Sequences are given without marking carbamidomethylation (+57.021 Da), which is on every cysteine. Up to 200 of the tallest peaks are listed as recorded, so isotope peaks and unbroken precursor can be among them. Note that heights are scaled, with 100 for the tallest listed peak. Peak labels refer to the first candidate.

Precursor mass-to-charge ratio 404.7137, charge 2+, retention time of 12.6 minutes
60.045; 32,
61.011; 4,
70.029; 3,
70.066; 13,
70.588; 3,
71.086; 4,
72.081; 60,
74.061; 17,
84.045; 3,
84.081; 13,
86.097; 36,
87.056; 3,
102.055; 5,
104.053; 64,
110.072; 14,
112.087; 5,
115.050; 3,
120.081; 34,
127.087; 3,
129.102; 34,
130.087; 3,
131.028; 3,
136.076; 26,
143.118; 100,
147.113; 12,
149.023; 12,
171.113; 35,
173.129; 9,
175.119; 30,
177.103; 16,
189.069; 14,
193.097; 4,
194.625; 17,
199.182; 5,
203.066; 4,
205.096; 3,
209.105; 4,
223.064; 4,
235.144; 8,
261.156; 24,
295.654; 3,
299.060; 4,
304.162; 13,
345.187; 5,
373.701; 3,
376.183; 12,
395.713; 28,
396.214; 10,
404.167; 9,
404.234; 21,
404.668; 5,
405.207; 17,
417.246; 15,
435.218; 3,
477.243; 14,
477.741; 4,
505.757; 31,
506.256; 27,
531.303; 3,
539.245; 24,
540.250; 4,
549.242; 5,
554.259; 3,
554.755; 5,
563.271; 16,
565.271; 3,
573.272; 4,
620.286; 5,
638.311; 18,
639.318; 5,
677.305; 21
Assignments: 147.113 -> y1 +K, 261.156 -> y2 +N, 376.183 -> y3 +D, 539.245 -> y4 +Y, 638.311 -> y5 +V, 171.113 -> b2 +AV, 129.102 -> y1-H2O, 130.087 -> y1-NH3, 143.118 -> a2, 395.713 -> parent-H2O(2+), 72.081 -> imm V, 84.081 -> imm K-NH3, 87.056 -> imm N, 136.076 -> imm Y, 396.214 -> parent-H2O(2+)+i, 540.250 -> y4+i, 639.318 -> y5+i
First choice: AVVYDNK
Est. probability: 95%
Protein's organism: Frankia alni
Neutral mass: 807.413 Da
Stretches of unproven order: A1-V2

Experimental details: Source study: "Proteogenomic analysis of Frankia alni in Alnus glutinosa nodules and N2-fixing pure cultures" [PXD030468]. Sample organism: Frankia alni. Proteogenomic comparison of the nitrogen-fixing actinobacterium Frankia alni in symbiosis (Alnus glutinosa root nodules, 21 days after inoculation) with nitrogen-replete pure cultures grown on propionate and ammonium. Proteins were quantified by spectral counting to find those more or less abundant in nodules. Recorded for this sample: strain: ACN14a. Protein digestion was performed with trypsin. What were the spectra measured on? Q Exactive HF.